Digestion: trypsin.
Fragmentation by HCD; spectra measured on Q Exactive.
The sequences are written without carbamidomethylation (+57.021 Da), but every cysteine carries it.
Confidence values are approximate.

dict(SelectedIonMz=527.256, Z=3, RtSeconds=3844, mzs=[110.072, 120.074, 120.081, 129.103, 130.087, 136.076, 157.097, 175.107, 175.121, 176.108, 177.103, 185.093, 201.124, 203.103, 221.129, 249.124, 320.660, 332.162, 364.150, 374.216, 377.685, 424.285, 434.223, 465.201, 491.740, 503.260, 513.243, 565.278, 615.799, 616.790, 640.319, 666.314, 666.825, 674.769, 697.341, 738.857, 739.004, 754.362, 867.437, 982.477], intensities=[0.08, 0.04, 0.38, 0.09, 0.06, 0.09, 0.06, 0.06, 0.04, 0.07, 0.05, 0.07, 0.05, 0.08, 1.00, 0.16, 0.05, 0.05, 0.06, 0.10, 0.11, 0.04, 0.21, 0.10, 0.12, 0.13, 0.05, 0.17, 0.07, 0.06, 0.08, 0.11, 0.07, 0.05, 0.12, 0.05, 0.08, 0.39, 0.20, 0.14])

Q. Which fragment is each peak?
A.
110.072  imm. H
120.081  imm. F
175.107  int TT-CO
175.121  y1
185.093  int TT-H2O
203.103  int TT
221.129  a2
249.124  b2
320.660  y5++
332.162  b3-H2O
364.150  int TFD
374.216  y3
377.685  y7++
434.223  y8++
465.201  int TTFD
491.740  y9++
503.260  y4
565.278  y10++
615.799  y11++
640.319  y5
697.341  y6
754.362  y7
867.437  y8
982.477  y9

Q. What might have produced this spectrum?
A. TFTTFDLGGHEQAR
Reliability: 0.99